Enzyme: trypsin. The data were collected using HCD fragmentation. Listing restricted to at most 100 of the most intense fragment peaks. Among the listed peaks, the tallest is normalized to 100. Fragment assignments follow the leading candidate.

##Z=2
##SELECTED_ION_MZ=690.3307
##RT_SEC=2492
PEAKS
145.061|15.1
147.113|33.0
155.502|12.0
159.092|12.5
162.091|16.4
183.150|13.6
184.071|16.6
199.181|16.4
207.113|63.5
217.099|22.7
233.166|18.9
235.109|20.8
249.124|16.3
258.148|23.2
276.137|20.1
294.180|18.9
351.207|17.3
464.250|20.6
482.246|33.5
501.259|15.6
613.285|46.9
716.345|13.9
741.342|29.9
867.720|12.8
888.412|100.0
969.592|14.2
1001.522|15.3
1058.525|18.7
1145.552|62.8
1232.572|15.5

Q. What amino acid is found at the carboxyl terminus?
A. K (lysine).

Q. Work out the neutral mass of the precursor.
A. The value is 1378.647 Da, the product of (m/z − 1.00728) and 2.

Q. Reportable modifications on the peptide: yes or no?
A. None.

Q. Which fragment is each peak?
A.
y1 +K: 147.113
y2 +F: 294.180
y3 +G: 351.207
y4 +M: 482.246
y5 +M: 613.285
y6 +Q: 741.342
y7 +F: 888.412
y8++ +I: 501.259
y9 +G: 1058.525
y10 +S: 1145.552
y11 +S: 1232.572
b2 +FS: 235.109
b2-H2O: 217.099
a2: 207.113
int SG: 145.061
int SGI: 258.148
int FQ: 276.137

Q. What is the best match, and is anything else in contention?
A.
1) FSSGIFQMMGFK | 0.99

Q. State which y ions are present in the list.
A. y1, y2, y3, y4, y5, y6, y7, y8, y9, y10 and y11.

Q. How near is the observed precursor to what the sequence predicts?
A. theoretical_mz=690.3280; error=+4.0 ppm.

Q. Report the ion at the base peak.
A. You are looking at y7 at m/z 888.412, which corresponds to the last 7 residues (FQMMGFK), charge 1+.